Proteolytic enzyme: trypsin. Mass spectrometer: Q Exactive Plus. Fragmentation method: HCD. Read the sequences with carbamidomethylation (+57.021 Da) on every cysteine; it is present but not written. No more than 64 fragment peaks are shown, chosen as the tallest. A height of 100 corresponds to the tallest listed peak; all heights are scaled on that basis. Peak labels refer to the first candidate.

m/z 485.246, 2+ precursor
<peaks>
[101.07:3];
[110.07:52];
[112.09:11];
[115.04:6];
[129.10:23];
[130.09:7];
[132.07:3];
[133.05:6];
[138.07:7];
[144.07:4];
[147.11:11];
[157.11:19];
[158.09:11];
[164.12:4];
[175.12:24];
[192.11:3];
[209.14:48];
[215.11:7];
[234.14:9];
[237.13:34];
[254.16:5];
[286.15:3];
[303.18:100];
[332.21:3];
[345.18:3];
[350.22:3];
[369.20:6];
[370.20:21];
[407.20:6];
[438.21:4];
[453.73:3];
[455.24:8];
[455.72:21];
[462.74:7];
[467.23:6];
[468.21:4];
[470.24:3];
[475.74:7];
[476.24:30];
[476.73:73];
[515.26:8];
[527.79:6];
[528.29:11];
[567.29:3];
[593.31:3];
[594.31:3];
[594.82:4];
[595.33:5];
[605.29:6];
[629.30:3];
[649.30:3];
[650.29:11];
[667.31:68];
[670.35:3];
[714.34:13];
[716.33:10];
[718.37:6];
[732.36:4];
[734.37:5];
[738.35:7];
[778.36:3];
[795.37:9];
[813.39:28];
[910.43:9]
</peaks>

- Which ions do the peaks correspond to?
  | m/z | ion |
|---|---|
| 175.12 | y1 |
| 303.18 | y3 |
| 515.26 | y5 |
| 629.30 | y6 |
| 716.33 | y7 |
| 813.39 | y8 |
| 407.20 | y8++ |
| 254.16 | b2 |
| 455.24 | b4 |
| 667.31 | b6 |
| 738.35 | b7 |
| 795.37 | b8 |
| 157.11 | y1-H2O |
| 158.09 | y1-NH3 |
| 215.11 | y2-NH3 |
| 286.15 | y3-NH3 |
| 237.13 | b2-NH3 |
| 438.21 | b4-NH3 |
| 649.30 | b6-H2O |
| 650.29 | b6-NH3 |
| 778.36 | b8-NH3 |
| 476.24 | prec-H2O++ |
| 476.73 | prec-NH3++ |
| 112.09 | immonium R-NH3 |

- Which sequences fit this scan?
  {"RPSNPDAGR": 0.99}

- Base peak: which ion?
  m/z 303.18 is y3: the last 3 residues (AGR), charge 1+.

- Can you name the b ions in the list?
  b2, b4, b6, b7 and b8.

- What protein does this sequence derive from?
  Eukaryotic translation initiation factor 3 subunit A (Mp_4g02610, A0AAF6B5K3), residues 1077 to 1085 (not unique: other genes encoding it, 1).